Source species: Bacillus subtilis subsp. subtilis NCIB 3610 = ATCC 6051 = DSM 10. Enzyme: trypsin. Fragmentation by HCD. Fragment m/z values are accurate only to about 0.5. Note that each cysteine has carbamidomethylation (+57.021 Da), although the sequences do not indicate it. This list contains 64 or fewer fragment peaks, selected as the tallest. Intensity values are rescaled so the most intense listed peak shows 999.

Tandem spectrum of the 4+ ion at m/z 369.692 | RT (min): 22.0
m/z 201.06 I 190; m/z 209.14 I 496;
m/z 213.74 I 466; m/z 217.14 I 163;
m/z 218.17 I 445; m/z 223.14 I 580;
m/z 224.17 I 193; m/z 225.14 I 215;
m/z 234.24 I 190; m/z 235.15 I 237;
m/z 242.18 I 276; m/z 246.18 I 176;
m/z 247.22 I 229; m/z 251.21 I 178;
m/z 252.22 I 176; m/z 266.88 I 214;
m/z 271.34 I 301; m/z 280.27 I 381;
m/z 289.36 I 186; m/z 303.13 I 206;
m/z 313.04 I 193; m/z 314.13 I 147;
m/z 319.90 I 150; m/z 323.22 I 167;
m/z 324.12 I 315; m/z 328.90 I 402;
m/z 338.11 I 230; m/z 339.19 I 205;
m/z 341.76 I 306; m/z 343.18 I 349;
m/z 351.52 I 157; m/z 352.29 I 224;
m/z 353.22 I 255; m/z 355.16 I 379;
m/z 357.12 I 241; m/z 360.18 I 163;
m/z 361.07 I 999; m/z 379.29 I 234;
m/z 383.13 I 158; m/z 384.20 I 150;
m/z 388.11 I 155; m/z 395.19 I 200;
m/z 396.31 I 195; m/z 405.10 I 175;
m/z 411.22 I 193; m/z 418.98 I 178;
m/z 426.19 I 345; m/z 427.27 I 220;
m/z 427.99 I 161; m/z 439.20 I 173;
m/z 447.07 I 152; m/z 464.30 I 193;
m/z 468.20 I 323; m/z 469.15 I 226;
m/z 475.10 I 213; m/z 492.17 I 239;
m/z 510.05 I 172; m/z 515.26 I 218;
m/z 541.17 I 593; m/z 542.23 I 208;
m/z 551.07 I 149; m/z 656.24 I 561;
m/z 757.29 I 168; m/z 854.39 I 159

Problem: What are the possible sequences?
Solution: IKLSYNTDDAHAK
Confidence: 99%

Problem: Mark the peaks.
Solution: 541.17 is y5, 656.24 is y6, 218.17 is y2, 328.90 is y6^2, 355.16 is y3, 426.19 is y4, 468.20 is b8^2, 271.34 is y5^2, 242.18 is b2, 379.29 is y7^2, 338.11 is y3-NH3 or b3-NH3, 225.14 is b2-NH3, 542.23 is y5+i, 303.13 is b5^2, 411.22 is b7^2, 201.06 is y2-NH3, 757.29 is y7, 360.18 is b6^2

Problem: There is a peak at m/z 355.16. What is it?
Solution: That peak, m/z 355.16, is y3: the last 3 residues (HAK), charge 1+.

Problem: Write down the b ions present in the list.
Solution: b2, b5, b6, b7 and b8.

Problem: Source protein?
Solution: Oligopeptide-binding protein OppA (oppA, P24141), residues 391 to 403.

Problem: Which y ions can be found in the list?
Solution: y2, y3, y4, y5, y6 and y7.